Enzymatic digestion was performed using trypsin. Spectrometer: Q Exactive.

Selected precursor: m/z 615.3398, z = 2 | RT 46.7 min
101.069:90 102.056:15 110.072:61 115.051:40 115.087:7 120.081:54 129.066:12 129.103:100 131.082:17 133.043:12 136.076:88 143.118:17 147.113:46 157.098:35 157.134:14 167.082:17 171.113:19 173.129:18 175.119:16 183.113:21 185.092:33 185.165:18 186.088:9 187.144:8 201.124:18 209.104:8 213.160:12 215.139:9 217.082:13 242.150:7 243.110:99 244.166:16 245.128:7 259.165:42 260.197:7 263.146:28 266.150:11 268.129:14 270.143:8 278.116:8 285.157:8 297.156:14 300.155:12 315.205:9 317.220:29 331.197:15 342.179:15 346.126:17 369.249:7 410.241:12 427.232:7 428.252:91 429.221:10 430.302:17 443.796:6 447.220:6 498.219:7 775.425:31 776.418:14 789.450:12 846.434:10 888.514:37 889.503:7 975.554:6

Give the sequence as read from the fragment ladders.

The precursor ion at m/z 615.3398 carries charge 2+, so its neutral mass is 1228.665 Da.

Stepping through the y ions from the C-terminus, beginning from water plus a proton (19.018):
y1 147.113: +128.095 = K
y2 260.197: +113.084 = L/I
y3 317.220: +57.023 = G
y4 430.302: +113.082 = L/I
y ion 775.425: +345.123 = a gap, not read here
y ion 888.514: +113.089 = L/I
Remaining mass between the last y ion and MH+: 341.16 = a gap, not read here

b series, reading in from the N-terminus, initial value a proton (1.007):
b ion 115.051: +114.044 = tentatively N, or G + G
b ion 243.110: +128.059 = Q
b ion 342.179: +99.069 = V

What the steps support is <114.044>QVL<345.123>LGLK; they leave the rest open. Any L could be I.

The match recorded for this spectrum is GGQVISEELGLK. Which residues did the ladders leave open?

114.044 = GG (calculated 114.043)
345.123 = SEE (calculated 345.117)
The whole peptide comes to 1228.666 Da, against 1228.665 measured.

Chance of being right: 99%
Peak annotations:
m/z 102.056: immonium E
m/z 115.051: b2
m/z 129.103: y1-H2O
m/z 147.113: y1
m/z 243.110: b3
m/z 260.197: y2
m/z 285.157: int(GQV)
m/z 300.155: int(ELG)
m/z 317.220: y3
m/z 342.179: b4
m/z 346.126: int(SEE)
m/z 428.252: int(QVIS)
m/z 430.302: y4
m/z 775.425: y7
m/z 888.514: y8